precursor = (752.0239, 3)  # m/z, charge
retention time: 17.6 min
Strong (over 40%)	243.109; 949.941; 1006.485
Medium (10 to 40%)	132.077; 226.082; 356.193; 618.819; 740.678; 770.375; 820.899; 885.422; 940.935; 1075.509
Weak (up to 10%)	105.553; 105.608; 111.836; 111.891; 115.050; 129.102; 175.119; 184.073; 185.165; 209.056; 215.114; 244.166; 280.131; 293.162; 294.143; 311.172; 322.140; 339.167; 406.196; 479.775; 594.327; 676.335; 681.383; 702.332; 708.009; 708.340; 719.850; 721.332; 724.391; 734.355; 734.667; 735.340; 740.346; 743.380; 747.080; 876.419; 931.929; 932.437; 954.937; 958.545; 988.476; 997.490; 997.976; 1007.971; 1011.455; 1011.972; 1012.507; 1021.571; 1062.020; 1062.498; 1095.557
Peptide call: NQIEETTSDYDREKLQER, probability 0.99
PTMs: none
Monoisotopic mass: 2253.0509 Da
Share of listed intensity explained: 67%
Measured neutral mass: 2253.050 Da
Peak labels:
  175.119 y1
  215.114 a2
  226.082 b2-NH3
  243.109 b2
  339.167 b3-NH3
  356.193 b3
  479.775 y7^2
  618.819 y9^2
  676.335 y10^2
  719.850 y11^2
  770.375 y12^2
  820.899 y13^2
  876.419 y14-H2O^2
  885.422 y14^2
  940.935 y15-H2O^2
  949.941 y15^2
  958.545 y7
  997.976 y16-NH3^2
  1006.485 y16^2

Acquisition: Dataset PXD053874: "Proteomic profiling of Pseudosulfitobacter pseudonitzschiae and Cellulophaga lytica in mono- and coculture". Species listed for the study: Cellulophaga lytica and Pseudosulfitobacter pseudonitzschiae. Digestion of the proteins employed trypsin. Data were collected with HCD fragmentation on Orbitrap Exploris 480.